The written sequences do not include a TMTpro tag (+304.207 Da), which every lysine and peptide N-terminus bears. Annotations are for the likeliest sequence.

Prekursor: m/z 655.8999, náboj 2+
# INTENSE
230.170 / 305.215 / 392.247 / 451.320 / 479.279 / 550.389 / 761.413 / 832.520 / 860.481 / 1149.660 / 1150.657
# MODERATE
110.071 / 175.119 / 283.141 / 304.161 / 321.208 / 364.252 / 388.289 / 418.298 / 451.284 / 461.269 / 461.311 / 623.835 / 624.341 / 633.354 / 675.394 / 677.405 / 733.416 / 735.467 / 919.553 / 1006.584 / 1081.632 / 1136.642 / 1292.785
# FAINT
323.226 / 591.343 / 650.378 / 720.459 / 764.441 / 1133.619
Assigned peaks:
  283.141 internal-PGQ
  305.215 tag ion
  364.252 a1
  392.247 b1
  451.284 a2
  451.320 y1
  461.269 b2-H2O
  479.279 b2
  550.389 y2
  633.354 b4
  733.416 a5
  735.467 y4
  761.413 b5
  832.520 y5
  860.481 b6
  919.553 y6
Shortlist:
* SSPGQVK | secure
PTMs: only the fixed ones | Intensity explained: 58% | Backbone bonds with an ion: 6 of 6

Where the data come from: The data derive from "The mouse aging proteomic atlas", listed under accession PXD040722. Source species: Mus musculus. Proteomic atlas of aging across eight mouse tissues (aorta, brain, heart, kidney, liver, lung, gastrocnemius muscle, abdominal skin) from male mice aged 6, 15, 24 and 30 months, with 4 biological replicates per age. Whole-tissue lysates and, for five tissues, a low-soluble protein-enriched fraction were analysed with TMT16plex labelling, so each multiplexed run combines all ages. Experimental condition: strain: C57BL/6J; genotype: wild type; mixed in run: ages 6, 15, 24 and 30 months. Enzymatic digestion was performed using trypsin. Measurements were performed with Orbitrap Fusion Lumos as the instrument.